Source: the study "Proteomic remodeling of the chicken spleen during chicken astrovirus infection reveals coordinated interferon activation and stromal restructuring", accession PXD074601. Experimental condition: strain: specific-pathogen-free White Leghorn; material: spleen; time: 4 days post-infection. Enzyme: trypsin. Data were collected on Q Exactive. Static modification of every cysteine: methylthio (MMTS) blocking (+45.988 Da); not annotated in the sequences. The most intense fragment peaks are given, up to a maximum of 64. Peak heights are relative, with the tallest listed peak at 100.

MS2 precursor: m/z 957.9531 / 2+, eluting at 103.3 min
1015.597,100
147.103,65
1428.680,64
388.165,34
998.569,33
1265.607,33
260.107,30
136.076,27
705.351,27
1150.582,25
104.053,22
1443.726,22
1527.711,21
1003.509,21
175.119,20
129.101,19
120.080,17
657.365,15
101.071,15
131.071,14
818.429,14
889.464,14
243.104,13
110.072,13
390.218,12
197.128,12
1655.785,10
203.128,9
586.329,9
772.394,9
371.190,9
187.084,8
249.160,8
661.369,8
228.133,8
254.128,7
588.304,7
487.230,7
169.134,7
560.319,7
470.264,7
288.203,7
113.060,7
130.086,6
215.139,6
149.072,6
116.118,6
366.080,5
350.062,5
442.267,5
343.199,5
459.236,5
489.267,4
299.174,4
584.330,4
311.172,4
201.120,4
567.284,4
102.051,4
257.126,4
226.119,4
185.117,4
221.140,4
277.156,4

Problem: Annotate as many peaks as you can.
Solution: y1 +R (175.119); y2 +I (288.203); y6 (705.351); y7 +I (818.429); y8 +A (889.464); y9 +N (1003.509); y10 +F (1150.582); y11 +D (1265.607); y12 +Y (1428.680); y14 +QV (1655.785); b2 +MQ (260.107); b3 +Q (388.165); b4 +V (487.230); y10-17^2+ (567.284); a4 (459.236); int QV (228.133); int QQ (257.126); imm Q (101.071); imm M (104.053); imm F (120.080); imm Y (136.076)

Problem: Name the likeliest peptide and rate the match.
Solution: MQQVYDFNAISNSEIR (confidence 99%)

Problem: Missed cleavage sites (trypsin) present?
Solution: Missed cleavages: none.

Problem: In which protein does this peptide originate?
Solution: Leukotriene A(4) hydrolase (RCJMB04_17k12, Q5ZJJ6), residues 521 to 536; it is shared, with other genes numbering 1.